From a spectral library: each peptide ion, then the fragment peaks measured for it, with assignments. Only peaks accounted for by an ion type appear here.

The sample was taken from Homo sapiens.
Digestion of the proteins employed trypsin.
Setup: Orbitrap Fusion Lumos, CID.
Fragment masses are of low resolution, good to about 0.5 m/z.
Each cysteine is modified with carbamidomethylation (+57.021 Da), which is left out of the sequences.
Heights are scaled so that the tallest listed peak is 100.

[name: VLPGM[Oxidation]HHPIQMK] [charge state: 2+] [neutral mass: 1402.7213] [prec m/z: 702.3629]
(596.37 100) "y10++"
(598.34 4) "y5-H2O"
(616.44 15) "y5"
(617.42 6) "y5 13C"
(651.40 2) "b6"
(653.09 6) "y11++"
(693.45 9) "precursor-H2O++"
(753.45 4) "y6"
(754.43 2) "y6 13C"
(788.45 7) "b7"
(789.45 3) "b7 13C"
(890.55 2) "y7"
(891.55 1) "y7 13C"
(998.58 3) "b9"
(999.62 1) "b9 13C"
(1191.65 6) "y10"
(1192.65 4) "y10 13C"
Conf.: 98%